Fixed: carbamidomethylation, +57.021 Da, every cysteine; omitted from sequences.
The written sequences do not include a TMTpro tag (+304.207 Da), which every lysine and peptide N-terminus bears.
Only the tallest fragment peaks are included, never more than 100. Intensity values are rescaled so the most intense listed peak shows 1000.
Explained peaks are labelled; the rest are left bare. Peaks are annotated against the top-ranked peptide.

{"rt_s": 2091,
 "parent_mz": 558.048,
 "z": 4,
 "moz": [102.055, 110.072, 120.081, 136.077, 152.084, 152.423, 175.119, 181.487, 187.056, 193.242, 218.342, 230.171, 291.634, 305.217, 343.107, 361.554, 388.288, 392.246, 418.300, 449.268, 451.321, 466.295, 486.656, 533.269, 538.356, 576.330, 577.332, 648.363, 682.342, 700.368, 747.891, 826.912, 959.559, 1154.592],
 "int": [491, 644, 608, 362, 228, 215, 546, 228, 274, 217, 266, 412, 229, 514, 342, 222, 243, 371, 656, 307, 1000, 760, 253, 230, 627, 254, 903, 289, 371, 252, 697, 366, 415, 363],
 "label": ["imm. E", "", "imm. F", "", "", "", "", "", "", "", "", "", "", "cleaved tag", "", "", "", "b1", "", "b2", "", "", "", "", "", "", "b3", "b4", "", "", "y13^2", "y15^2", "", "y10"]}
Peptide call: SGQASPSRPESPRPPFDL
Confidence: 0.90
Theoretical neutral mass: 2228.1510 Da
Matched intensity: 35%
Cleavages seen: 6 of 17
Observed mass: 2228.163 Da
Stretches of unproven order: P6-R8, P9-L18

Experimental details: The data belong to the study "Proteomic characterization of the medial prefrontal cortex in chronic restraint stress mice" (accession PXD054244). Derived from Mus musculus. Experimental condition: material: medial prefrontal cortex. Proteins were digested with trypsin. Analysis was carried out on Orbitrap Fusion Lumos.